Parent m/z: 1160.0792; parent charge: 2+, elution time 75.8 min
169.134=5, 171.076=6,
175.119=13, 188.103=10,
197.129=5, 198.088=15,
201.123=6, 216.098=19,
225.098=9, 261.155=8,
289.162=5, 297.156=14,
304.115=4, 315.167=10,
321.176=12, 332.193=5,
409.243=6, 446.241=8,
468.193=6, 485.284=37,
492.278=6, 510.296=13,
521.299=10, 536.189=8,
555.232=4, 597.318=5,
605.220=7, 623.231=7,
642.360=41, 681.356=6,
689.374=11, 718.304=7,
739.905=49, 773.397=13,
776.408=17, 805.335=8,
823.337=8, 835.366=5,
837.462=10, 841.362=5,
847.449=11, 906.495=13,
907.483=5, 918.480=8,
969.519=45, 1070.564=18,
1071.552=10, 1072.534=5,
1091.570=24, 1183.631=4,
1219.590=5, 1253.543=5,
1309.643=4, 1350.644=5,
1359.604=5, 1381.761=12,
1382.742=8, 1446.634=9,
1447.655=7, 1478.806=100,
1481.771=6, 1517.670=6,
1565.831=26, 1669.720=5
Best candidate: ESSYSSLSPPTLTPVMPVNAGGK
Match confidence: 99%
Modified residues: none; Chemical formula: C101H163N25O35S; Theoretical neutral mass: 2318.1464 Da; Precursor mass error: -1.1 ppm; Share of listed intensity explained: 52%; Bonds covered: 11 of 22; Source protein: Probable JmjC domain-containing histone demethylation protein 2C (Jmjd1c, Q69ZK6); Taxon: Mus musculus; Measured neutral mass: 2318.144 Da
Assigned peaks: 1478.81 [y15]; 739.91 [y15²⁺]; 969.52 [y10]; 642.36 [y7]; 1565.83 [y16]; 1070.56 [y11]; 773.40 [y8]; 510.30 [internal PPTLT]; 1381.76 [y14]; 315.17 [y4-NH3]; 823.34 [b8-H2O]; 918.48 [y19-NH3²⁺]; 261.16 [y3]; 446.24 [y5]; 623.23 [b6-H2O]; 409.24 [internal PPTL]; 201.12 [internal SL]; 169.13 [internal PV-CO]; 841.36 [b8]; 1350.64 [b13]; 197.13 [internal PV]; 332.19 [y4]; 304.12 [b3]

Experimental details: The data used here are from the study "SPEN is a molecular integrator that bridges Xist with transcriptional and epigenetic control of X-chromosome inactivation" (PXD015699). The sample analysed here came from Mus musculus. Experimental condition: material: nuclear extract; extract: GFP-trap immunoprecipitate. Proteolytic enzyme: trypsin. MS2 spectra: HCD, acquired on Q Exactive HF-X.